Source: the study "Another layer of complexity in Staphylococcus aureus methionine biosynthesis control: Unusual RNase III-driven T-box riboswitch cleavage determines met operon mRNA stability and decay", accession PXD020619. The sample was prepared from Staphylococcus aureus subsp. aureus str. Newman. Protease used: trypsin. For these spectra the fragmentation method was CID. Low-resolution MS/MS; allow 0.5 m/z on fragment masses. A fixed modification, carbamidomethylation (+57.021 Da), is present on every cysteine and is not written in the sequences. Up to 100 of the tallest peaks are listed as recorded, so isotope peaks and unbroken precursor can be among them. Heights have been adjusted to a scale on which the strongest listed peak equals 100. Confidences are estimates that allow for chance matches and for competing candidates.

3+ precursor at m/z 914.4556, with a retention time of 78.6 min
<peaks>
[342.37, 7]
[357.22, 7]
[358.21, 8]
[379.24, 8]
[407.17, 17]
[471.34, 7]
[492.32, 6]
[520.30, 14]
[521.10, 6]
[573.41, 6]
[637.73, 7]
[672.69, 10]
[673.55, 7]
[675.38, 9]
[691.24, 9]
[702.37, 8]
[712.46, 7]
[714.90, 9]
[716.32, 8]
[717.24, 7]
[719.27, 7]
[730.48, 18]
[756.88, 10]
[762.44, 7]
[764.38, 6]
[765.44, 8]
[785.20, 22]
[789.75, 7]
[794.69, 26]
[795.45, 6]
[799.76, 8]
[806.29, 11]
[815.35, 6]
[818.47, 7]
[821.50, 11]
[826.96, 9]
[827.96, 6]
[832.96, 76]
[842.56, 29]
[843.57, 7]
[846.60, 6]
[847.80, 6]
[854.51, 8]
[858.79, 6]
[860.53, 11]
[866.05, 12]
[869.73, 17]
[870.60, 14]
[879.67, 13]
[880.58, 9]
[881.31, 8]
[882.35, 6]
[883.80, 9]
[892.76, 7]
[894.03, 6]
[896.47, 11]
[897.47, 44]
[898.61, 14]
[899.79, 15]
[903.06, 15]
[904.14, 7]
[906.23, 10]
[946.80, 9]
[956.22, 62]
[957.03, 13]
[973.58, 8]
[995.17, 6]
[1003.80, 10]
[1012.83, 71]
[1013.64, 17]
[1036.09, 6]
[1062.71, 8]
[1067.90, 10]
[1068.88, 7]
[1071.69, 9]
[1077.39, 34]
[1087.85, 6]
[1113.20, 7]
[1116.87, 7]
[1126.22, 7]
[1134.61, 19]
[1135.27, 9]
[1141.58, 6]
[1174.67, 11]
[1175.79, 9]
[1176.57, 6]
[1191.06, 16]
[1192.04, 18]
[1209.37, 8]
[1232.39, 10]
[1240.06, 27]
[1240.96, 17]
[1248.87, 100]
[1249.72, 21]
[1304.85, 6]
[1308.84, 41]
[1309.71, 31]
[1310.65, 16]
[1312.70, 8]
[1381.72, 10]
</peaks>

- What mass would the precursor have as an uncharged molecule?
  With 1.00728 as the proton mass, (m/z − 1.00728) × 3 = 2740.345 Da.

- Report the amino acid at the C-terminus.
  Residue: lysine (K).

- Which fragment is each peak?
  y8+: 730.48
y12+: 1174.67
y15++: 716.32
y16++: 785.20
y23++: 1191.06
b6+: 719.27
y5-NH3+: 471.34
b6-NH3+: 702.37
b7-NH3+: 815.35
y12+ isotope: 1175.79

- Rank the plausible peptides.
  - FVDNNEININHTGVSDELGGQGVGKK - 90%

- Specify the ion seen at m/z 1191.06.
  Assignment for m/z 1191.06: y23++, i.e. the last 23 residues (NNEININHTGVSDELGGQGVGKK), charge 2+.

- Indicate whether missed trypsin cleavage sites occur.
  Missed cleavages: 1; C-terminal to K25.